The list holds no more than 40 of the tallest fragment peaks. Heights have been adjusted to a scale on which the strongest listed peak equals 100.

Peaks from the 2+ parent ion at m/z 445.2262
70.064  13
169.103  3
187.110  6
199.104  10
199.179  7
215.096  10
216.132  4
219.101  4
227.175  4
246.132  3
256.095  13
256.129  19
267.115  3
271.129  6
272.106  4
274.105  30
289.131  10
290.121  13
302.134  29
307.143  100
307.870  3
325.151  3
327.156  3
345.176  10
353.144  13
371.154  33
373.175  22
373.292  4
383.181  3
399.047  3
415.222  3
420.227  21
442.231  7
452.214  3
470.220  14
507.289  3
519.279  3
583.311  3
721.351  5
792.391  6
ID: PASDVIC(+57.02)K
Reliability: 98%
Mods: carbamidomethylation on C7 | Chemical formula: C37H64N10O13S | Intensity explained: 71% | Backbone bonds with an ion: 6 of 7 | Protein: Albumin (LOC106041911, A0A8B9EC57) | Protein's organism: Anser cygnoides | Neutral mass: 888.438 Da | Order taken from the database: C7-K8
Assigned peaks:
307.143 → y2+
420.227 → y3+
721.351 → y6+
792.391 → y7+
256.129 → b3+
371.154 → b4+
470.220 → b5+
583.311 → b6+
289.131 → y2-H2O+
290.121 → y2-NH3+
353.144 → b4-H2O+
452.214 → b5-H2O+
442.231 → a5+
274.105 → internal ASD
302.134 → internal SDV
70.064 → imm P

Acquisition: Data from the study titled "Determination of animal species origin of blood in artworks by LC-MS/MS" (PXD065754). Peptides were produced with trypsin as the protease. Recorded on timsTOF HT.